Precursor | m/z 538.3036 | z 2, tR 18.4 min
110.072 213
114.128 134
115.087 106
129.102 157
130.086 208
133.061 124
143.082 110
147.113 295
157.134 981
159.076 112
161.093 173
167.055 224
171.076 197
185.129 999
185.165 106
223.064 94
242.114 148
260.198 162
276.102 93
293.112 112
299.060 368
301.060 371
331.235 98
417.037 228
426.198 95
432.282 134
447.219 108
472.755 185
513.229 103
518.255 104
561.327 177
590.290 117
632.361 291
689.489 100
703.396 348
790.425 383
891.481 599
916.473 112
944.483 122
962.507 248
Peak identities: 147.113 = y1 +K, 260.198 = y2 +I, 331.235 = y3 +A, 432.282 = y4 +T, 561.327 = y5 +E, 632.361 = y6 +A, 703.396 = y7 +A, 790.425 = y8 +S, 891.481 = y9 +T, 962.507 = y10 +A, 185.129 = b2 +IA, 129.102 = y1-H2O, 130.086 = y1-NH3, 472.755 = y10-H2O++, 157.134 = a2, 115.087 = internal-AA-CO, 143.082 = internal-AA, 159.076 = internal-SA
Proposed sequence: IATSAAETAIK [99%]
PTMs: none
Calculated mass: 1074.5921 Da
Precursor error: +0.5 ppm
Share of listed intensity explained: 62%
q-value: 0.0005
Observed mass: 1074.593 Da
Order not shown by the fragments: none

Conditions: The protein sample was treated with trypsin for digestion. Spectra were recorded on Q Exactive HF using HCD fragmentation.